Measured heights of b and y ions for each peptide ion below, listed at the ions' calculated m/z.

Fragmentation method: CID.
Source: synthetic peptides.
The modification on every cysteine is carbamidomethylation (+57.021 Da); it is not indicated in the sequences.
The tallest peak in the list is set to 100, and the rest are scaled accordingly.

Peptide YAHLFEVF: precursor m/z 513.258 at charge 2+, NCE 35
-----
166.086 | 35 "y1"
243.129 | 1 "b4^2"
265.155 | 10 "y2"
372.167 | 1 "b3"
381.184 | 2 "b6^2"
394.197 | 2 "y3"
430.719 | 34 "b7^2"
431.727 | 17 "y7^2"
485.251 | 18 "b4"
541.266 | 2 "y4"
632.319 | 5 "b5"
761.362 | 19 "b6"
860.430 | 100 "b7"
862.446 | 1 "y7"
-----

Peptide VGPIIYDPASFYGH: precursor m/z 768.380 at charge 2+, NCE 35
-----
254.150 | 1 "b3"
367.234 | 8 "b4"
376.162 | 3 "y3"
480.318 | 25 "b5"
523.230 | 3 "y4"
610.262 | 3 "y5"
641.809 | 2 "y11^2"
643.381 | 16 "b6"
681.299 | 3 "y6"
690.335 | 72 "y12^2"
718.846 | 11 "y13^2"
758.408 | 9 "b7"
778.352 | 38 "y7"
893.379 | 37 "y8"
926.498 | 2 "b9"
1013.530 | 2 "b10"
1056.442 | 100 "y9"
1160.599 | 2 "b11"
1169.526 | 39 "y10"
1282.610 | 2 "y11"
1323.662 | 2 "b12"
1380.683 | 2 "b13"
-----

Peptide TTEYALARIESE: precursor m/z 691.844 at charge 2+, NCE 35
-----
235.092 | 28 "y2"
332.145 | 5 "b3"
364.135 | 9 "y3"
409.224 | 3 "y7^2"
444.743 | 3 "y8^2"
453.738 | 8 "b8^2"
477.219 | 18 "y4"
495.209 | 7 "b4"
510.280 | 9 "b9^2"
526.275 | 3 "y9^2"
566.246 | 15 "b5"
574.801 | 27 "b10^2"
590.796 | 31 "y10^2"
618.317 | 40 "b11^2"
633.320 | 80 "y5"
641.320 | 13 "y11^2"
679.330 | 22 "b6"
704.357 | 45 "y6"
750.367 | 19 "b7"
817.441 | 38 "y7"
888.479 | 20 "y8"
906.468 | 38 "b8"
1019.552 | 49 "b9"
1051.542 | 15 "y9"
1148.595 | 100 "b10"
1180.584 | 7 "y10"
1235.627 | 9 "b11"
-----

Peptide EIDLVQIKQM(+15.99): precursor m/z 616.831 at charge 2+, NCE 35
-----
243.134 | 7 "b2"
294.112 | 17 "y2"
358.161 | 10 "b3"
381.713 | 3 "y6^2"
422.207 | 100 "y3"
438.255 | 5 "y7^2"
470.279 | 14 "b8^2"
471.245 | 13 "b4"
495.768 | 11 "y8^2"
534.308 | 36 "b9^2"
535.291 | 60 "y4"
552.310 | 55 "y9^2"
570.313 | 51 "b5"
663.349 | 94 "y5"
698.372 | 15 "b6"
762.418 | 44 "y6"
811.456 | 37 "b7"
875.502 | 6 "y7"
939.551 | 24 "b8"
990.529 | 15 "y8"
1067.609 | 16 "b9"
-----

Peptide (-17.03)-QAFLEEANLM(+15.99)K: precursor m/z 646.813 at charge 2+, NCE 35
-----
294.148 | 13 "y2"
330.145 | 15 "b3"
407.232 | 15 "y3"
425.702 | 2 "y7^2"
443.229 | 44 "b4"
482.244 | 18 "y8^2"
521.275 | 54 "y4"
555.779 | 32 "y9^2"
572.271 | 49 "b5"
591.297 | 2 "y10^2"
592.312 | 48 "y5"
701.314 | 29 "b6"
721.355 | 100 "y6"
772.351 | 28 "b7"
850.398 | 76 "y7"
886.394 | 5 "b8"
963.482 | 5 "y8"
999.478 | 22 "b9"
1146.514 | 18 "b10"
-----

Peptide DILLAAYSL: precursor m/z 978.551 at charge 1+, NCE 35
-----
342.202 | 1 "b3"
455.286 | 1 "b4"
524.271 | 4 "y5"
526.324 | 9 "b5"
597.361 | 31 "b6"
637.356 | 6 "y6"
750.440 | 3 "y7"
760.424 | 100 "b7"
847.456 | 93 "b8"
-----